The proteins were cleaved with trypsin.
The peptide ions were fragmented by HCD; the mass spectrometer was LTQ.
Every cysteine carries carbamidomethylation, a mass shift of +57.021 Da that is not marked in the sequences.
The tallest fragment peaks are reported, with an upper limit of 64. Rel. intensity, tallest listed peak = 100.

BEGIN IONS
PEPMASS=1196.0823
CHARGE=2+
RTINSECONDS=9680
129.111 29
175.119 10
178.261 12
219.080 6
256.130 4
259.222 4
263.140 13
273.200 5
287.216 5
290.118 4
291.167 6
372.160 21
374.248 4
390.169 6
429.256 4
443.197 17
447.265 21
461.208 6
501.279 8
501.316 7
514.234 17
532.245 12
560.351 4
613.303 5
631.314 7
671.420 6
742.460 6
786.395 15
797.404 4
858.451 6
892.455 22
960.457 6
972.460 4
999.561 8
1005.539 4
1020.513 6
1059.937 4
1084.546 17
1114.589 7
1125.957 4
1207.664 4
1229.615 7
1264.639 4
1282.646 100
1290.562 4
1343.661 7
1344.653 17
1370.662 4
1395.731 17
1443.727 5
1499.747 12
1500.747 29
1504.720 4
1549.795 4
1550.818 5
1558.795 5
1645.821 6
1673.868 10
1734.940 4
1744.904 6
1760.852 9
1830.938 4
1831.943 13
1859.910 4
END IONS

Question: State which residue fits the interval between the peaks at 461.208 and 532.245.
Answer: The residue mass of alanine (A) is 71.037, which matches the gap of 71.037.

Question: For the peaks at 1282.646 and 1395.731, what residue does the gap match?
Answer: A gap of 113.085 fits leucine or isoleucine (L/I), residue mass 113.084.

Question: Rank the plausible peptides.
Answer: ELM(ox)AAVDSYIPTPERPVDQPF 99%

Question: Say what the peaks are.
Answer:
219.080,M(ox)A internal
263.140,y2
290.118,M(ox)AA internal
372.160,b3-H2O
390.169,b3
443.197,b4-H2O
461.208,b4
514.234,b5-H2O
532.245,b5
613.303,b6-H2O
631.314,b6
858.451,y7
1084.546,y9
1264.639,y11-H2O
1282.646,y11
1395.731,y12
1558.795,y13
1645.821,y14
1760.852,y15
1859.910,y16

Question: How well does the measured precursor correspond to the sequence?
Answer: Error in ppm: +1.5 (calculated m/z 1196.0805).